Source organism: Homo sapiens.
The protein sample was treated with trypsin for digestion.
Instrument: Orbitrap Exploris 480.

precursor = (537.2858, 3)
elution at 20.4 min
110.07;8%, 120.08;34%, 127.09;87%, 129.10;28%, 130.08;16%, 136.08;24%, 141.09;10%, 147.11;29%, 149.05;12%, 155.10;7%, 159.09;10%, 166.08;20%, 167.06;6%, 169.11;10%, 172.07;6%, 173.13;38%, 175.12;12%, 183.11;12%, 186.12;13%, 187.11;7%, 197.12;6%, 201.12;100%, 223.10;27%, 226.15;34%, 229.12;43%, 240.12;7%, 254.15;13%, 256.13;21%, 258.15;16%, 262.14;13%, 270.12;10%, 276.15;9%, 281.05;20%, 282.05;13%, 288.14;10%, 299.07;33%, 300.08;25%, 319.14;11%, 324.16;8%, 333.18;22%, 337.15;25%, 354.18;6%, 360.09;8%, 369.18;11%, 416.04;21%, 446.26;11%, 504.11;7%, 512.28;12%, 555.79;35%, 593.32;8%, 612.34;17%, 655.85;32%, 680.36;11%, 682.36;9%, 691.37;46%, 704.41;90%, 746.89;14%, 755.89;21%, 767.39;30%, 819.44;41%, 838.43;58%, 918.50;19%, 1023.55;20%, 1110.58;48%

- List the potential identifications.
  VEASISK[+57.0215]ASSFLGEK [90%]

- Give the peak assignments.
  201.12 [a2], 838.43 [y8], 1110.58 [y10], 691.37 [y13++], 229.12 [b2], 555.79 [y10++], 120.08 [immonium F], 655.85 [y12++], 767.39 [y7], 333.18 [y3], 755.89 [y14++], 1023.55 [y9], 612.34 [y11++], 258.15 [y2-H2O], 746.89 [y14-H2O++], 512.28 [y9++], 369.18 [b4-H2O], 446.26 [y4], 680.36 [y6], 682.36 [y13-H2O++], 593.32 [y5]